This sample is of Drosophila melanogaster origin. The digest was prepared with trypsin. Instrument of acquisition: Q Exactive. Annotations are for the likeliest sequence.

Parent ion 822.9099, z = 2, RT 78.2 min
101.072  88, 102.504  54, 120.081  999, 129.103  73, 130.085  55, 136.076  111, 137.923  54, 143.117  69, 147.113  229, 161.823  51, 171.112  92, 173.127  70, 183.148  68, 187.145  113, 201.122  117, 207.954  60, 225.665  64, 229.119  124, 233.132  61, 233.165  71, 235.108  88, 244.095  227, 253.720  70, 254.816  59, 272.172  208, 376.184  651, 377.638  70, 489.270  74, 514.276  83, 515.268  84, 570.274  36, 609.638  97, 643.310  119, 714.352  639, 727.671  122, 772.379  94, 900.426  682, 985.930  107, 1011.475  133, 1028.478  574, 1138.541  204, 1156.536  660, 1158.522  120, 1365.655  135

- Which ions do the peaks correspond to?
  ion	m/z
y2 +PR	272.172
y5 +NGA	514.276
y6 +E	643.310
y7 +A	714.352
y8 +W	900.426
y9 +Q	1028.478
y10 +Q	1156.536
b2 +ID	229.119
b3 +F	376.184
b4 +I	489.270
y9-17	1011.475
y10-18	1138.541
y10-17^2	570.274
a2	201.122
imm(Q)	101.072
imm(F)	120.081

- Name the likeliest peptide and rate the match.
  IDFIQQWAENGAPR
Match confidence: 0.99
Runners-up: none found

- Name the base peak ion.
  Ion: imm(F). m/z: 120.081. Corresponds to the immonium ion of phenylalanine.

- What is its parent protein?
  Dynein heavy chain at 16F (Dhc16F, Q9VWZ3), residues 3893 to 3906.

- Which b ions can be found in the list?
  b2, b3 and b4.

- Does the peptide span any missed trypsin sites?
  Zero missed sites.